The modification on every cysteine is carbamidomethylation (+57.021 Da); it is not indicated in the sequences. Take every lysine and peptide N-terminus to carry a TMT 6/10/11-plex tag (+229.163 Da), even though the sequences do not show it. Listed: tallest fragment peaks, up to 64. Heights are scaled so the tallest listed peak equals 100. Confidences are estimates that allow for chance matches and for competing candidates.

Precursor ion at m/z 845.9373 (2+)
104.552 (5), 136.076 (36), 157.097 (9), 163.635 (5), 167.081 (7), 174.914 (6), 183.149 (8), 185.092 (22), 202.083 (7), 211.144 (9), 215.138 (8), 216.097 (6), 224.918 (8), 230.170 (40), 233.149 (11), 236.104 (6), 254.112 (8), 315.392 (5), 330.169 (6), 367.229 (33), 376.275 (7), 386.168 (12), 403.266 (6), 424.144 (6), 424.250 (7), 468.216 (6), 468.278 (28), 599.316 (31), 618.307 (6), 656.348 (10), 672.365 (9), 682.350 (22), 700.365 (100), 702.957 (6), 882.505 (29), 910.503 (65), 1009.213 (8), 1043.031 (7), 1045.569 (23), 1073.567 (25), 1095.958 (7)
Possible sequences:
1. HTMTPIYPSSNTL, 99%
Modified residues: only the fixed ones
Chemical formula: C72[13C]4H120N17[15N]O23S
Monoisotopic mass: 1689.8599 Da
Bond coverage: 7 of 12
Protein: Serine/threonine-protein kinase TBK1 (TBK1, Q9UHD2)
Protein positions: 671-683
Protein's organism: Homo sapiens
Cleavage: one end was not made by the enzyme
Peak assignments:
b(4): 700.365
b(6): 910.503
whole tag: 230.170
immonium Y: 136.076
b(1): 367.229
b(3): 599.316
a(6): 882.505
b(2): 468.278
b(7): 1073.567
a(7): 1045.569
int(PS): 185.092
b(4)-H2O: 682.350
int(PSSN): 386.168
y(2): 233.149
a(4): 672.365
int(PI): 211.144
int(PS-CO): 157.097
y(2)-H2O: 215.138
int(PI-CO): 183.149
int(PS-H2O): 167.081
int(SN): 202.083
y(3)-NH3: 330.169
int(NT): 216.097
y(6): 618.307

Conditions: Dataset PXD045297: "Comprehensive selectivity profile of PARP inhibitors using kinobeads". The sample under study is from Homo sapiens. Experimental condition: material: lysate mix of HEK293, K-562, HepG2 cells and placenta; method: kinobeads pull-down, TMT labelled. The proteins were cleaved with trypsin.